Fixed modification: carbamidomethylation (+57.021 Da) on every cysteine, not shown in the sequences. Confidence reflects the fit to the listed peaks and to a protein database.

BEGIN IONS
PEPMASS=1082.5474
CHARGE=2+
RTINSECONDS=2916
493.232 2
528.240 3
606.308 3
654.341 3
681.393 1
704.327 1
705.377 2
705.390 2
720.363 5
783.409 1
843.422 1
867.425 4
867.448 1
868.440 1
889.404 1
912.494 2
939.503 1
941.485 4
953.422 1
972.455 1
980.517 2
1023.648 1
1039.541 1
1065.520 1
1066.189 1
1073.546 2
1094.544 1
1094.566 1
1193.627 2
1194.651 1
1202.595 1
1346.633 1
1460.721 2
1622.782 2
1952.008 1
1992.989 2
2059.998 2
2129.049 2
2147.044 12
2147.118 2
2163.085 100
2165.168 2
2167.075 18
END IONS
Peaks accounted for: 528.240: b5 | 720.363: y7 | 867.425: y8 | 953.422: b9-H2O | 980.517: y9 | 1094.566: y10 | 1193.627: y11 | 1992.989: y18
Call: GNIDQNTEVVNLFSSSVNAR
P(correct): 0.90
Alternative assignments: n/a
Elemental formula: C90H146N28O34
Precursor error: +11.4 ppm
From protein: F5/8 type C domain-containing protein (D1632_13725, A0A3M7L7B7)
Residues: 553-572
Species: Chryseobacterium nematophagum
Neutral mass: 2163.080 Da
Residues the ladder does not order: G1-N2, I3-Q5, N6-V9, S14-R20
Likely also present: IYTDLVNSGYTGVQATYTAK, 2+, precursor 1083.04. Ions: 493.232: b4 | 654.341: y6 | 705.377: b6 | 1039.541: y10

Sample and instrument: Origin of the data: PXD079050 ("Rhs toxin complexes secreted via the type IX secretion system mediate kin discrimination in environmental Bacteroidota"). Biological source: Chryseobacterium nematophagum. Overnight culture supernatants were filtered and proteins precipitated with TCA, then digested with trypsin by FASP. Peptides were run by nanoLC on a C18 Aurora column coupled to a timsTOF HT in DDA-PASEF mode. Recorded for this sample: material: culture supernatant (secreted proteins); genotype: wild type; time: overnight culture; extract: TCA precipitation. Proteins were digested with trypsin. Instrument = timsTOF HT.